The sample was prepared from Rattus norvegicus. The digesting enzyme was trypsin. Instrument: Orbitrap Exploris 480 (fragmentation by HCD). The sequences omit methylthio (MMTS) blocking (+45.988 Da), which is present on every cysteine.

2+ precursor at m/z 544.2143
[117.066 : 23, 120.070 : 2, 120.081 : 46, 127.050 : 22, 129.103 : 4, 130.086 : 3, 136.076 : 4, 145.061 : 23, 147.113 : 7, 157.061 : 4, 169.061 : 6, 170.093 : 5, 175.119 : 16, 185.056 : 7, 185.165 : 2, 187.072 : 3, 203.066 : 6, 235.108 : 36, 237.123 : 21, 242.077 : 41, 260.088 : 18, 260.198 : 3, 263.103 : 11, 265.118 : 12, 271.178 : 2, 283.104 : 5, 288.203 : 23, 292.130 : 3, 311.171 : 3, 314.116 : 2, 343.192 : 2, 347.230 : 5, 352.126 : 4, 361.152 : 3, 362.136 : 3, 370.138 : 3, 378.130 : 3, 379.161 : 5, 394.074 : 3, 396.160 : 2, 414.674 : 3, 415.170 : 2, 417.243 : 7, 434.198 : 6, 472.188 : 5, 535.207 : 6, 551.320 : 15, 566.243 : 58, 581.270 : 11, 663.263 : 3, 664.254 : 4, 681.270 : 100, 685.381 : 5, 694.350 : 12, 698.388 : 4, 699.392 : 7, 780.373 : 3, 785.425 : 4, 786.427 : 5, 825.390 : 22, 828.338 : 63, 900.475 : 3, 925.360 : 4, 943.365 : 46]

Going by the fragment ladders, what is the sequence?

At charge 2+, a precursor m/z of 544.2143 gives a neutral mass of 1086.414 Da.

The y series is read from the C-terminus and starts from water plus a proton (19.018):
y1 175.119: +156.101 = R
y2 288.203: +113.084 = L/I
y3 417.243: +129.040 = E
y4 566.243: +149.000 = C(+45.99)
y5 681.270: +115.027 = D
y6 828.338: +147.068 = F
y7 943.365: +115.027 = D
MH+ - last y ion: 144.06 = a mass that would fit G + S

The b series goes from the N-terminus, and its starting value is a proton (1.007):
b2 145.061: +144.054 = a mass that would fit G + S
b3 260.088: +115.027 = D

The steps fix {144.054}DFDCELR, where a mass stands for residues that they leave open. L is written for L/I.

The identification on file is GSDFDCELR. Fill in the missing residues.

144.054 Da is GS, whose residues add up to 144.053.
Its calculated mass is 1086.411 Da, and the precursor gives 1086.414.

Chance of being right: 99%
Explained peaks: 117.066: a2, 120.081: imm(F), 127.050: b2-H2O, 145.061: b2, 175.119: y1, 185.056: int SD-H2O, 203.066: int SD, 235.108: int DF-CO, 242.077: b3-H2O, 260.088: b3, 263.103: int DF, 271.178: y2-NH3, 288.203: y2, 378.130: int DFD, 394.074: int DCE, 414.674: y6²⁺, 417.243: y3, 472.188: y7²⁺, 535.207: parent-H2O²⁺, 566.243: y4, 663.263: y5-H2O, 681.270: y5, 828.338: y6, 925.360: y7-H2O, 943.365: y7
Further peaks fit a co-eluting peptide: EGNSFGFSLK [z=2] - 147.113: y1, 187.072: b2, 260.198: y2, 347.230: y3, 551.320: y5, 698.388: y6, 785.425: y7